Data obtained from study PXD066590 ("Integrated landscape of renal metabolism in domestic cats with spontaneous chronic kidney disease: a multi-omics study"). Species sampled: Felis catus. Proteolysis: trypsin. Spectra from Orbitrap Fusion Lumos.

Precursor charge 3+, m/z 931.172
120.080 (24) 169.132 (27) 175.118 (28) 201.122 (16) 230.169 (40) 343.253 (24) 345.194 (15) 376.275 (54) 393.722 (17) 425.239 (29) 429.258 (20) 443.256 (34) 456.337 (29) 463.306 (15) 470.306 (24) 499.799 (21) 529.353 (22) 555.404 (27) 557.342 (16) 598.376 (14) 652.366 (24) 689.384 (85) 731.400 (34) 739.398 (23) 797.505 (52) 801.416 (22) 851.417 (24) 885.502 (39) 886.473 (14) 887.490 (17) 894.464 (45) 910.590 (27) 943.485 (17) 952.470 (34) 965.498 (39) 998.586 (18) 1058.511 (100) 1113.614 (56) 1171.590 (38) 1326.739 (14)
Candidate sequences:
- (tmt)-TVVC(cam)PVIDIISADTLAYSSSPVVR, probability 90%
Modifications: a TMT 6/10/11-plex tag on the N-terminus and carbamidomethylation on C4
Calculated monoisotopic mass: 2790.5040 Da
Share of listed intensity explained: 39%
Protein: Polypeptide N-acetylgalactosaminyltransferase (GALNT11, A0ABI7ZUJ1)
Location: 268-291
Precursor neutral mass: 2790.494 Da
Stretches of unproven order: T1-V3, P5-V6, I9-L15, P21-V23
Peak annotations: 175.118 -> y1, 230.169 -> whole tag, 425.239 -> int. PVID, 470.306 -> y4, 529.353 -> b3, 557.342 -> y5, 689.384 -> b4, 731.400 -> y7, 885.502 -> b6, 894.464 -> y8, 965.498 -> y9, 998.586 -> b7, 1113.614 -> b8